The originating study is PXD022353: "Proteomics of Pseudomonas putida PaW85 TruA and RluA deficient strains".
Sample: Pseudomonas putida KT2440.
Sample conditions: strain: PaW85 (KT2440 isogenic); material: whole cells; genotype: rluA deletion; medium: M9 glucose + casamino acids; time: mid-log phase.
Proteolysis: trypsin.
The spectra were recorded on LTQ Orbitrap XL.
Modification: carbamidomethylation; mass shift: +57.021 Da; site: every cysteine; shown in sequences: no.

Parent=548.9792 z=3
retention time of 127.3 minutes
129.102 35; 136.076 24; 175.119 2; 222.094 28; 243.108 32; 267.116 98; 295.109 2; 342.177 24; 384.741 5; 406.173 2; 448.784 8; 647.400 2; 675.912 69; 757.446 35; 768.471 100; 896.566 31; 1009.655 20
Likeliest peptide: MYGGQVIKPGNIIVR (confidence 99%)
Mods: none
Error: -1.4 ppm
Matched intensity: 88%
Backbone bonds with an ion: 7 of 14
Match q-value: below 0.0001
From protein: Large ribosomal subunit protein bL27 (rpmA, Q88Q09)
Taxon: Pseudomonas putida
Assignments: y7 at 768.47; a2 at 267.12; y13^2+ at 675.91; y14^2+ at 757.45; int(GGQ) at 243.11; y8 at 896.57; Imm-Y at 136.08; int(GGQV) at 342.18; y9 at 1009.66; y8^2+ at 448.78; y7^2+ at 384.74; b2 at 295.11; y1 at 175.12; y12^2+ at 647.40; int(YGGQ) at 406.17